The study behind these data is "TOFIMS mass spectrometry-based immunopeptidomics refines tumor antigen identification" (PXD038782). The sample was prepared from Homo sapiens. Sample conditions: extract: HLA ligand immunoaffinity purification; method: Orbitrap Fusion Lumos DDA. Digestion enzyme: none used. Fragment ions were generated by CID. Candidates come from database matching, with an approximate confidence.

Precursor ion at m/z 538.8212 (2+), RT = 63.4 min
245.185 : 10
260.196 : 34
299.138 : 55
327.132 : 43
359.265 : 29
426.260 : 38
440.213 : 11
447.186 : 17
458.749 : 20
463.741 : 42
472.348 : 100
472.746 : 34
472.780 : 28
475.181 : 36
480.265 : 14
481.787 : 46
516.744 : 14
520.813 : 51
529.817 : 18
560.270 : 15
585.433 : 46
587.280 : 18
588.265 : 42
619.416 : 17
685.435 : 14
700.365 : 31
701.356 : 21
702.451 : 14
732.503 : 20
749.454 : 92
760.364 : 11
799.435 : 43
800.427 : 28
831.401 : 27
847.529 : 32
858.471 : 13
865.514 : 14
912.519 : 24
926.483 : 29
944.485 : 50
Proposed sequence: QTDFILVLK (99%)
PTMs: none | Formula: C51H85N11O14 | Calculated monoisotopic mass: 1075.6277 Da | Precursor error: +0.1 ppm | Bond coverage: 6 of 8 | Protein match: Putative protein CASTOR3P (CASTOR3P, Q8NAP1) | Taxon: Homo sapiens | Stretches of unproven order: Q1-T2, L8-K9
Ions assigned:
260.196 → y2
327.132 → b3-H2O
359.265 → y3
472.348 → y4
475.181 → b4-NH3
529.817 → prec-H2O 2+
585.433 → y5
587.280 → b5-H2O
588.265 → b5-NH3
700.365 → b6-H2O
701.356 → b6-NH3
732.503 → y6
799.435 → b7-H2O
847.529 → y7
912.519 → b8-H2O
Another precursor seems to contribute: YYTKGFALL (2+, m/z 538.30): y2 245.185, y7 749.454, b6 760.364, b7 831.401, b8 944.485